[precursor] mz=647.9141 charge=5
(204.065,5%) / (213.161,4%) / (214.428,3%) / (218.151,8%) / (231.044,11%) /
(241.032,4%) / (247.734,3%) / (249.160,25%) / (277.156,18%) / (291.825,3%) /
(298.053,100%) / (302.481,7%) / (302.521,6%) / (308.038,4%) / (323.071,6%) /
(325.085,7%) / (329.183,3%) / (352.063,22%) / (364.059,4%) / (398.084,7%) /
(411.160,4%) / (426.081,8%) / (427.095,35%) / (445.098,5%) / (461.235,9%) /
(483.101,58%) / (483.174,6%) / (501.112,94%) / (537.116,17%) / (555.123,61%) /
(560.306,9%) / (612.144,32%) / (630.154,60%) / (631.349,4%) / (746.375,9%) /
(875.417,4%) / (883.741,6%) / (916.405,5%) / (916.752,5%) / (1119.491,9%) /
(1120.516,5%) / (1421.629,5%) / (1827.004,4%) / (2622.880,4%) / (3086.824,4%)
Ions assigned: 218.15 = y2; 461.24 = y4; 560.31 = y5; 631.35 = y6; 746.38 = y7; 875.42 = y8; 1421.63 = y13; 1119.49 = y20^2; 916.41 = y25^3; 277.16 = b2; 329.18 = y3-H2O; 249.16 = a2
Possible peptides: {"YLIVVTDGHPLEGYKEPC[Cysteinyl]GGLEDAVNEAK": "35%"}
Precursor neutral mass: 3234.534 Da

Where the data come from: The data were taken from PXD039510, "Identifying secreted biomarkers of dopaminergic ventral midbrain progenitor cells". This one is from Homo sapiens. Sample conditions: method: label-free LC-MS/MS, Q Exactive HF-X. The protease here was trypsin. Tandem mass spectra were obtained by HCD.